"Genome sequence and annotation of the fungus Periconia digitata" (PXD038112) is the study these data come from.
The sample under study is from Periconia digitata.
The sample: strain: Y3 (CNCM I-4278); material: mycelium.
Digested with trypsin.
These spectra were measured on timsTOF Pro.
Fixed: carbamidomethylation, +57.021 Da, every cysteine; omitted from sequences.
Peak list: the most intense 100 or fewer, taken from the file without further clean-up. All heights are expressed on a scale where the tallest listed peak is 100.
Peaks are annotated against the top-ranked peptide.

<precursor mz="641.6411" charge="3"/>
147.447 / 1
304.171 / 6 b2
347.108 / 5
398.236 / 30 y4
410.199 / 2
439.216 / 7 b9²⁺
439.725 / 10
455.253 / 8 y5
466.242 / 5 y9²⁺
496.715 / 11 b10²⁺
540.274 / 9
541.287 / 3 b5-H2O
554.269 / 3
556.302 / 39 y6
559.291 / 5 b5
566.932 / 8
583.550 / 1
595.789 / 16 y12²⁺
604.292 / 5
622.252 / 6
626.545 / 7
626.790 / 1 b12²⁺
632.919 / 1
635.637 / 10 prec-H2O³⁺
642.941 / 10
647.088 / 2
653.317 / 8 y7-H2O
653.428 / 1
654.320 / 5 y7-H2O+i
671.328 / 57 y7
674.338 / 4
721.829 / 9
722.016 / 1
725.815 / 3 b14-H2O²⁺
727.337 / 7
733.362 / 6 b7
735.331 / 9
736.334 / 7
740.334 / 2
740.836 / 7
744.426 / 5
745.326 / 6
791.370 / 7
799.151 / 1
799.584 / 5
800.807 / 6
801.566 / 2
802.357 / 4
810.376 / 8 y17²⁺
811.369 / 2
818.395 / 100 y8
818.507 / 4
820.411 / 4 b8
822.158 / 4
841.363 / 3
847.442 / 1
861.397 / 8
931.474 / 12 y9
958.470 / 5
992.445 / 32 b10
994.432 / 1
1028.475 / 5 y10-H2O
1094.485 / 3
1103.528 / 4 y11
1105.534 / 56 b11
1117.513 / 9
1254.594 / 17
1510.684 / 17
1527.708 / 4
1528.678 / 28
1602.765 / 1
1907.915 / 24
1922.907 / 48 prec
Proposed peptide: FRPGTSSSGDLFDTGPPGK
Match confidence: 0.99
Not ruled out: -
Chemical formula: C84H127N23O29 | Precursor mass error: -8.1 ppm | Intensity explained: 64% | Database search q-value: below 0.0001 | Protein's organism: Periconia digitata | Measured neutral mass: 1921.901 Da | Order taken from the database: F1-R2, P3-T5, P16-K19